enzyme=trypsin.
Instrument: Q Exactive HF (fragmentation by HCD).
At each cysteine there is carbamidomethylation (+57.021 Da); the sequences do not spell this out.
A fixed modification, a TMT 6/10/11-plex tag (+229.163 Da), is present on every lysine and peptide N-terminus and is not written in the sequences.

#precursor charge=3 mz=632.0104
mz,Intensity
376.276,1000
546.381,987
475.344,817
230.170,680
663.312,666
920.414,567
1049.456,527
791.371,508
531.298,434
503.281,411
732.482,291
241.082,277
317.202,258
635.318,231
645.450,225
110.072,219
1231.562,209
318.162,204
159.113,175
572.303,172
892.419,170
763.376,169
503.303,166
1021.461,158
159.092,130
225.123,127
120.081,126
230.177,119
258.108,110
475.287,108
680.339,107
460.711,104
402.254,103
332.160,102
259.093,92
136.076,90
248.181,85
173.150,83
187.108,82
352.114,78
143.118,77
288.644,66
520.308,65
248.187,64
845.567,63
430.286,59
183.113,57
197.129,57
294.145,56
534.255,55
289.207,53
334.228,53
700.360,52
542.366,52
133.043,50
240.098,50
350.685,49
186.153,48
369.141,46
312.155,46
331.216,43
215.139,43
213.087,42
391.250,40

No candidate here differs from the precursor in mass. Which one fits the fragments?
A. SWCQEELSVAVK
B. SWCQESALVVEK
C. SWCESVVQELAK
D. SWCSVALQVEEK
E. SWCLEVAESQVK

Answer: A (SWCQEELSVAVK). Tally of matched b and y ions: 12 for A, 6 for B, 4 for C, 4 for D and 5 for E.

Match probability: 0.99
Peak assignments:
y1 +K: 376.28
y2 +V: 475.34
y3 +A: 546.38
y4 +V: 645.45
y5 +S: 732.48
y6 +L: 845.57
b1 +S: 317.20
b2 +W: 503.28
b3 +C: 663.31
b4 +Q: 791.37
b5 +E: 920.41
b6 +E: 1049.46
b8-H2O: 1231.56
a1: 289.21
a2: 475.29
a3: 635.32
a4: 763.38
a5: 892.42
a6: 1021.46
internal-SV-CO: 159.11
internal-SV: 187.11
internal-QE-H2O: 240.10
internal-EE-H2O: 241.08
internal-QE: 258.11
internal-EE: 259.09
Imm-C(cam): 133.04
Imm-W: 159.09
cleaved tag: 230.17